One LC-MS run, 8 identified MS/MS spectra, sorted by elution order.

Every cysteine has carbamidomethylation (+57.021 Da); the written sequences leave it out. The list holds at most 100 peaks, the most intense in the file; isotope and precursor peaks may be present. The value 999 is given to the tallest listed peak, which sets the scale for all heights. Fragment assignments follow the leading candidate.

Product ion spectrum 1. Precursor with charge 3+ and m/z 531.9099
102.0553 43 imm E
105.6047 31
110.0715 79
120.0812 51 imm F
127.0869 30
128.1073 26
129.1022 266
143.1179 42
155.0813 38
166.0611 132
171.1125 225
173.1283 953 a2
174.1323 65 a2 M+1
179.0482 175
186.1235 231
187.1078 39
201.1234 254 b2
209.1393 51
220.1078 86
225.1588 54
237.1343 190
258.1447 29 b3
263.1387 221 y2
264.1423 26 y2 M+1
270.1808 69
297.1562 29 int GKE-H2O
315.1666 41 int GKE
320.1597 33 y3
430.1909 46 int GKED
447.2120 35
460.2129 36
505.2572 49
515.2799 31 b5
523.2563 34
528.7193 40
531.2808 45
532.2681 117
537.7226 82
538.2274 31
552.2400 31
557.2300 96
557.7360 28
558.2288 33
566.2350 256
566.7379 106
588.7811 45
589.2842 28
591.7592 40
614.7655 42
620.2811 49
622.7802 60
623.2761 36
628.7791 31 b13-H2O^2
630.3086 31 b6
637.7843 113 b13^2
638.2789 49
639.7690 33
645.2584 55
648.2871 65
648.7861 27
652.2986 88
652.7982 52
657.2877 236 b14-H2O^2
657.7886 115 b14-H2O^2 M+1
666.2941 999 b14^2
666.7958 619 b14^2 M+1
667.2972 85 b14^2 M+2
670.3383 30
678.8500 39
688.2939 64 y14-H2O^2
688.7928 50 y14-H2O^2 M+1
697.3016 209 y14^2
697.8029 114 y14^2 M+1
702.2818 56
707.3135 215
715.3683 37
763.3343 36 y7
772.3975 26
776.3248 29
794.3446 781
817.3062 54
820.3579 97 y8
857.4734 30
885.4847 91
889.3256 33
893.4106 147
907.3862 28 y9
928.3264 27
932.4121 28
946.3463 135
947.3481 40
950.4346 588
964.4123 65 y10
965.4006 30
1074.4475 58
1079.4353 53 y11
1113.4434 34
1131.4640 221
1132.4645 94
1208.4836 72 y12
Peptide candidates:
#1 SLGKEDGSGDRGDGPF - 99%
Elemental formula: C65H100N20O27 | Monoisotopic mass: 1592.7067 Da | Explained intensity: 44% | Bond coverage: 10 of 15 | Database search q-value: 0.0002

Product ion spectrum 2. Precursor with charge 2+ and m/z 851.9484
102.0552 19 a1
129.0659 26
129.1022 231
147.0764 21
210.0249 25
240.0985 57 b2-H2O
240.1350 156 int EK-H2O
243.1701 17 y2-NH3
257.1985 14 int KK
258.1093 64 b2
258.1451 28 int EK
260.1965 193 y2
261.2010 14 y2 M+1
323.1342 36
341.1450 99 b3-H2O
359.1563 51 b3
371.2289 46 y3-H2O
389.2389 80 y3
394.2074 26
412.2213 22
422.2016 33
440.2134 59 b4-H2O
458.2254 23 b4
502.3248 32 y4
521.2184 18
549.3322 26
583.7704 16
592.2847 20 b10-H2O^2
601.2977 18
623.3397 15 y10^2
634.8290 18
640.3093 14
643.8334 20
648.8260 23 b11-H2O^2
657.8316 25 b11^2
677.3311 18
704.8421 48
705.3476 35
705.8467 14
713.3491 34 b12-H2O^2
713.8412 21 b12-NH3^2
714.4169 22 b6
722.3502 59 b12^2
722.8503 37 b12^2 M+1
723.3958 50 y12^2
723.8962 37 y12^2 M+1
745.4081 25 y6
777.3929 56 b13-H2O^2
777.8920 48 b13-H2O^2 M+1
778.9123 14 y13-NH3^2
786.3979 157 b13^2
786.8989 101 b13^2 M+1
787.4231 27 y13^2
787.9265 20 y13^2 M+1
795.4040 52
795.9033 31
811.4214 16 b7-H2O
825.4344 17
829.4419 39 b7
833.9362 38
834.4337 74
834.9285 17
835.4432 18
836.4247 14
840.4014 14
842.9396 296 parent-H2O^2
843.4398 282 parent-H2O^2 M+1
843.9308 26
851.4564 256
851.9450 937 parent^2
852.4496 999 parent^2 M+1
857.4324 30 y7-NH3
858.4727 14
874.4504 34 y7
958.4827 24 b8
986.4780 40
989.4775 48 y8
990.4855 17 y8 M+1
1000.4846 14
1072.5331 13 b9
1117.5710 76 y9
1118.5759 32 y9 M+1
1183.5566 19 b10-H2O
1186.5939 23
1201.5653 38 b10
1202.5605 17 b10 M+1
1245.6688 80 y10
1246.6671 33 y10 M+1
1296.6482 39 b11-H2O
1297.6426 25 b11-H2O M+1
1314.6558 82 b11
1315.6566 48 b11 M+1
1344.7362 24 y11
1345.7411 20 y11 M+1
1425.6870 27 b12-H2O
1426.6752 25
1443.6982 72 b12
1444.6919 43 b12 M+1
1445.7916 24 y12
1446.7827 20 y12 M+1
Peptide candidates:
#1 EQTVKKDENEIEKL - 99%
Elemental formula: C72H123N19O28 | Monoisotopic mass: 1701.8785 Da | Explained intensity: 80% | Bond coverage: 13 of 13 | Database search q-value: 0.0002

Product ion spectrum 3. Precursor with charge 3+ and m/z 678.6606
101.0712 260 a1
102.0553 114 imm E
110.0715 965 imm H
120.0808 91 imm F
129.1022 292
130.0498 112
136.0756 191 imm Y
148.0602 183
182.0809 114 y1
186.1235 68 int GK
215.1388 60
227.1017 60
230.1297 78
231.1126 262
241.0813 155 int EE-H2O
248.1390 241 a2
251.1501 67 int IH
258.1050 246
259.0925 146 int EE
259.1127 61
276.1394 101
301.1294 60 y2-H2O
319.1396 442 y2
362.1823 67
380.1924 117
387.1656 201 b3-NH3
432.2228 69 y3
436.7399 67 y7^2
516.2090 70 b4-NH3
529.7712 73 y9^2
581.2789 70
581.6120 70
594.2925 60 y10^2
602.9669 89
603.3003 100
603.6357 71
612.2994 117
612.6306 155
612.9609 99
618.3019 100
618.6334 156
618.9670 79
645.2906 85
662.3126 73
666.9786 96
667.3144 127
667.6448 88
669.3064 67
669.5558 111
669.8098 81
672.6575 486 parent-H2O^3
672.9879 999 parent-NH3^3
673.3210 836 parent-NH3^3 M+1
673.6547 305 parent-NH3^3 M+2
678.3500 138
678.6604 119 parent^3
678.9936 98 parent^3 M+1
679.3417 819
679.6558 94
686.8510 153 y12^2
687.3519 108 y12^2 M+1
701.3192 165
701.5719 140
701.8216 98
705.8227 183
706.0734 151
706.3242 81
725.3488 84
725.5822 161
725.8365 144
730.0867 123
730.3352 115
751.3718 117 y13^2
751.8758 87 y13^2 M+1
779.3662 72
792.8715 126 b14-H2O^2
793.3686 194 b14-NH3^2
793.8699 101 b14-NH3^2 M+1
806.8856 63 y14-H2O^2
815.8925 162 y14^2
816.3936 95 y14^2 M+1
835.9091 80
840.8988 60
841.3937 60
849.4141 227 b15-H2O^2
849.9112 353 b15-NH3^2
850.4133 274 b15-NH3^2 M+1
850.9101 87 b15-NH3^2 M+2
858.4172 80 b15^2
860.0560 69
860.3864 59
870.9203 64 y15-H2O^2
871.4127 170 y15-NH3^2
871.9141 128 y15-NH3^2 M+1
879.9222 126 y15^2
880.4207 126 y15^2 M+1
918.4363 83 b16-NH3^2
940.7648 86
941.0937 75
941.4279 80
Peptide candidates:
#1 QFQEEGKEGENRAVIHY - 99%
Elemental formula: C88H132N26O30 | Monoisotopic mass: 2032.9603 Da | Explained intensity: 58% | Bond coverage: 10 of 16 | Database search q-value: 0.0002

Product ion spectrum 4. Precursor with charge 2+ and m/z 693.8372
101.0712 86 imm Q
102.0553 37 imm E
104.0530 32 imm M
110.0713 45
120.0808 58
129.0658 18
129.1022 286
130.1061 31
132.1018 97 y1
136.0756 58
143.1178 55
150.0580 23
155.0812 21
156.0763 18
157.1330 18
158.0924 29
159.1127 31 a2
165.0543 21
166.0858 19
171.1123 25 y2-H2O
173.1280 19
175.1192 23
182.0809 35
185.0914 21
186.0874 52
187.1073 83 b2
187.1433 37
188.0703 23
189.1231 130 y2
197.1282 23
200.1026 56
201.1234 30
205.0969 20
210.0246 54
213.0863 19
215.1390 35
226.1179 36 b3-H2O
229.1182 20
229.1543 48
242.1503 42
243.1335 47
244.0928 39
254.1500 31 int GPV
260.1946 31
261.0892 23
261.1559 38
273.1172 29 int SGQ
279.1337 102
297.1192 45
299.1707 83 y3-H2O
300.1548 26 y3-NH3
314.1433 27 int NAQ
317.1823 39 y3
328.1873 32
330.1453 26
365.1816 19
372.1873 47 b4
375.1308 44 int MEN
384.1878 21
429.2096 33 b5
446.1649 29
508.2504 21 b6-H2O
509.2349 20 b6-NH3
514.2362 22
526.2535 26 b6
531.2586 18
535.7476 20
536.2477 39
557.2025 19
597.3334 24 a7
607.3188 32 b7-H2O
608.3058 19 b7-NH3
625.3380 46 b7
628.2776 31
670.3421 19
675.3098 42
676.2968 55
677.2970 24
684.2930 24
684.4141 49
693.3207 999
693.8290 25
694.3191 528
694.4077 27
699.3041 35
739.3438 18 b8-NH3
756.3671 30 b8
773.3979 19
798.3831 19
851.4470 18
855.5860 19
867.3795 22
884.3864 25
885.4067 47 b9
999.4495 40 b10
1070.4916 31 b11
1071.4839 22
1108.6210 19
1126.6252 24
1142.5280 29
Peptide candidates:
#1 VSGQGPVMENAQGL - 99%
Elemental formula: C57H95N17O21S | Monoisotopic mass: 1385.6609 Da | Explained intensity: 25% | Bond coverage: 11 of 13 | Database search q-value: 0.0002

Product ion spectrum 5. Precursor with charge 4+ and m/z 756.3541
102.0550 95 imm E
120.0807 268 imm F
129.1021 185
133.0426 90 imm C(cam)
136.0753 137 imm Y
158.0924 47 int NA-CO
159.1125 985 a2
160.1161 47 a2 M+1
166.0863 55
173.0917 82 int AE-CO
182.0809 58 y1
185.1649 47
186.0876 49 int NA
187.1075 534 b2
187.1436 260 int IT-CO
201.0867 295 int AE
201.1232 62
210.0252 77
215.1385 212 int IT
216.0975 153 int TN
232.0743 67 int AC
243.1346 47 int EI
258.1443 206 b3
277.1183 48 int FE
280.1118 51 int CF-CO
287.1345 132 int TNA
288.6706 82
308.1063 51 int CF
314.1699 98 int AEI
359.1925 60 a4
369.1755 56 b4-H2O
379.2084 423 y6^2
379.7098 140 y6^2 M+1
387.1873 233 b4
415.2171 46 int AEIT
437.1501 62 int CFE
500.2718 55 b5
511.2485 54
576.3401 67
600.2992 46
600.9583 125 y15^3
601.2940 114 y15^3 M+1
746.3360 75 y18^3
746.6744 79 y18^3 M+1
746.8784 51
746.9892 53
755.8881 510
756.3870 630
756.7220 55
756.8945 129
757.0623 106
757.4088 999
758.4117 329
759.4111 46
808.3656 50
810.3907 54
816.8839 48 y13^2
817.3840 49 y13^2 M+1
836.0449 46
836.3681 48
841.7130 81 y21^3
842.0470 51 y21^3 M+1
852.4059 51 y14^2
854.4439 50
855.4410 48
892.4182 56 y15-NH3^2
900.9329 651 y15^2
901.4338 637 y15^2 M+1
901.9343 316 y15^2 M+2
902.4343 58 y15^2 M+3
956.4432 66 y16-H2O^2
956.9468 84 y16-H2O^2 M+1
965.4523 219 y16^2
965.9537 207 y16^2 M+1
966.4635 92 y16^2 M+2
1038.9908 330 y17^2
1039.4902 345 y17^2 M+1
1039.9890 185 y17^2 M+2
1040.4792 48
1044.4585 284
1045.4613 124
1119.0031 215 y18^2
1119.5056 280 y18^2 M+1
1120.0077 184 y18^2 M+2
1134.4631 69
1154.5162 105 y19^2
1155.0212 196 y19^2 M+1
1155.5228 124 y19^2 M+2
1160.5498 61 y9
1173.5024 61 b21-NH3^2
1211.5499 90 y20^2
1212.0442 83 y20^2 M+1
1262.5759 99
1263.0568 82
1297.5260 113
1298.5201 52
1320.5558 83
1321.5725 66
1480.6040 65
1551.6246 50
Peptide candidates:
#1 SVAEITNACFEPANQMVKCDPRHGKY - 99%
Elemental formula: C128H200N38O41S3 | Monoisotopic mass: 3021.3895 Da | Explained intensity: 67% | Bond coverage: 15 of 25 | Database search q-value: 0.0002

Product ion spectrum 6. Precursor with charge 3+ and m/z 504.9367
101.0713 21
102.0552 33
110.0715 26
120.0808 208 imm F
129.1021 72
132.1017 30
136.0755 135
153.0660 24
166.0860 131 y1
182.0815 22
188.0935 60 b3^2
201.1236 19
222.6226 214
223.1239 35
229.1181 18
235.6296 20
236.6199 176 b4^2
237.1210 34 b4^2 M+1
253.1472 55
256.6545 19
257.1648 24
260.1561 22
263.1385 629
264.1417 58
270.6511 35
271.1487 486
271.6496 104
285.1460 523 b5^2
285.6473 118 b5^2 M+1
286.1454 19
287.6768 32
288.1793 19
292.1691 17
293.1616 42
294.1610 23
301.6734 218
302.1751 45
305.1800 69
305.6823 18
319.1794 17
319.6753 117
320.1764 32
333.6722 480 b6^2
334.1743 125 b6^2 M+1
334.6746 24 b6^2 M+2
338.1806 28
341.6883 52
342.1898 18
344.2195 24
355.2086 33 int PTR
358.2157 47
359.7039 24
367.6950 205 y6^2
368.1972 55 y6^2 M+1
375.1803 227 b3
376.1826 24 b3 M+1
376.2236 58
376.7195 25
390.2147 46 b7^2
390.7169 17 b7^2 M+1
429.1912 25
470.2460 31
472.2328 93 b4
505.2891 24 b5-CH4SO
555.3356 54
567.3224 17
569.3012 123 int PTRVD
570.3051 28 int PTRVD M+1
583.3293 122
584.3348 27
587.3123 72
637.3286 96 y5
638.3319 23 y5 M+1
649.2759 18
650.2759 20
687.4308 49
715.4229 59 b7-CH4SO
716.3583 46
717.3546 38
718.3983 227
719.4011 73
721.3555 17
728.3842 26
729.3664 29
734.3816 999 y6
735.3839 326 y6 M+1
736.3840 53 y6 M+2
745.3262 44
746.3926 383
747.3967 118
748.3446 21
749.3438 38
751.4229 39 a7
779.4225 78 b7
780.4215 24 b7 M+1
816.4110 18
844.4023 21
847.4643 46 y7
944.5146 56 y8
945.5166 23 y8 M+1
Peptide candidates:
#1 ARM(+15.99)PPPLPTRVDF - 99%
Elemental formula: C68H109N19O18S | Monoisotopic mass: 1511.7919 Da | Explained intensity: 50% | Bond coverage: 7 of 12 | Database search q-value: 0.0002

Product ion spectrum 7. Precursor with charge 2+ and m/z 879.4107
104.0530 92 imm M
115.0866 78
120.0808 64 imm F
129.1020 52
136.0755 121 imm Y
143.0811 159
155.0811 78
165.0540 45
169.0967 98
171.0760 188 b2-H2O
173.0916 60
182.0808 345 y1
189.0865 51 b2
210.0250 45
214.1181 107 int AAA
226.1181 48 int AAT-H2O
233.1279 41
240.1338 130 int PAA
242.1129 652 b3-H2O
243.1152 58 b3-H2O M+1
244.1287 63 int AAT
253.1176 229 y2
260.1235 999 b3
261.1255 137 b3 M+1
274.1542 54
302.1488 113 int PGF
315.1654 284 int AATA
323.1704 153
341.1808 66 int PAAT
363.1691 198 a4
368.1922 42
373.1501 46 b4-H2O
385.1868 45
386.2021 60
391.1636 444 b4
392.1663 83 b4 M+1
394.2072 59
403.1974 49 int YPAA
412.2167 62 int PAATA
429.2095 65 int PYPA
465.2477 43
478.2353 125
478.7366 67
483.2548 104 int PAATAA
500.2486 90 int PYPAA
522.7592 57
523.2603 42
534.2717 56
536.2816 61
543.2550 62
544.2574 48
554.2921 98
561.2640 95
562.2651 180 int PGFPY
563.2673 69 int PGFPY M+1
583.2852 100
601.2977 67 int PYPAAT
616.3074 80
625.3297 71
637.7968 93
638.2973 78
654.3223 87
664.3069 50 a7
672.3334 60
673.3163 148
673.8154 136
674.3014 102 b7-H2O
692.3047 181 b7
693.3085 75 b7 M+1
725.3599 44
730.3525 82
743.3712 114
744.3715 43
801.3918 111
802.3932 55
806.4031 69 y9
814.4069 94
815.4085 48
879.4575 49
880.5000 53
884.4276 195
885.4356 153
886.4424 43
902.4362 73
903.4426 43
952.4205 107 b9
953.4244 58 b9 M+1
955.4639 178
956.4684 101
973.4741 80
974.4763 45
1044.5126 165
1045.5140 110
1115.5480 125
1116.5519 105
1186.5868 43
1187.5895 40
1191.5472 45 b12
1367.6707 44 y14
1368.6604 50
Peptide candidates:
#1 TSAMPGFPYPAATAAAAY - 99%
Elemental formula: C81H116N18O24S | Monoisotopic mass: 1756.8131 Da | Explained intensity: 55% | Bond coverage: 8 of 17 | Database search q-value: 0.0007

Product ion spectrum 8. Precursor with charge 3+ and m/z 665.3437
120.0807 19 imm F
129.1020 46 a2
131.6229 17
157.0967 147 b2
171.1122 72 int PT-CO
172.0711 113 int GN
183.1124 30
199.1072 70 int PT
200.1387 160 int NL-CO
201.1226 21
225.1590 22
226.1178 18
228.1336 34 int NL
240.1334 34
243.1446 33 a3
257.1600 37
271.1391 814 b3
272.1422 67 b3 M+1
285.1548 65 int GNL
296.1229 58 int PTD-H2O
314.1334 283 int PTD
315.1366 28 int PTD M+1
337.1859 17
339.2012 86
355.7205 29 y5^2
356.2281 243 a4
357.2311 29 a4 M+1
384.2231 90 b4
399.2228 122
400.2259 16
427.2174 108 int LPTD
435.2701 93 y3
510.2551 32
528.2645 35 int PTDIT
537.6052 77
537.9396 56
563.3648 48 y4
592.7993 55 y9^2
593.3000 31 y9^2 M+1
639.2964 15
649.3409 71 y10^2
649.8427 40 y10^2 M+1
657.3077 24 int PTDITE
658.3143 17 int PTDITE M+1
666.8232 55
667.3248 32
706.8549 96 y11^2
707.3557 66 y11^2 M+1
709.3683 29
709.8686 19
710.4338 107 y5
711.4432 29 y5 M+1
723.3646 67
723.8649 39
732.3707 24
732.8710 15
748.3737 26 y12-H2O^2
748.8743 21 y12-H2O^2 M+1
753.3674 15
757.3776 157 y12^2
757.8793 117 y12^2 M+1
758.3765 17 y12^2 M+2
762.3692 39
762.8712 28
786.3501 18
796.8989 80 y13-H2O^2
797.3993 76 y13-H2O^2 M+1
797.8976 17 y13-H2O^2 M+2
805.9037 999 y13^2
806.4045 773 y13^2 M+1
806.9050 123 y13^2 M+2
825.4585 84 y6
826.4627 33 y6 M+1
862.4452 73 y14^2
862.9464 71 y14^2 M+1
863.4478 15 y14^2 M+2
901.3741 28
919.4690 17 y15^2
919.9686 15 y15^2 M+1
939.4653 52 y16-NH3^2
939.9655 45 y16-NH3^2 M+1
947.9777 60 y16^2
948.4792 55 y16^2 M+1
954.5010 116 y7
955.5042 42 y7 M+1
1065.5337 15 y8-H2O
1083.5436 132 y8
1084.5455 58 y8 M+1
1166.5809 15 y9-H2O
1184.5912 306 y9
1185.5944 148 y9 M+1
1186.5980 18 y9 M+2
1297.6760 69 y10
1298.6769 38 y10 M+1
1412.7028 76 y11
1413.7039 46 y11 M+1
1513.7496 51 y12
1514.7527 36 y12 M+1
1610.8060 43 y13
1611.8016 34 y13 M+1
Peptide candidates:
#1 VGNLPTDITEEDFKRLF - 99%
Elemental formula: C90H140N22O29 | Monoisotopic mass: 1993.0157 Da | Explained intensity: 88% | Bond coverage: 14 of 16 | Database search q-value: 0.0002

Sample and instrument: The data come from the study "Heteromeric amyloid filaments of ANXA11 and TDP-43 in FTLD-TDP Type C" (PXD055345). The origin of the sample is Homo sapiens. Experimental condition: material: prefrontal cortex, sarkosyl-insoluble filament extract; clinical group: FTLD-TDP type C; extract: sarkosyl-insoluble, chymotrypsin digest; fraction: 1. Proteins were proteolysed with chymotrypsin. MS2 spectra: HCD, acquired on Q Exactive Plus.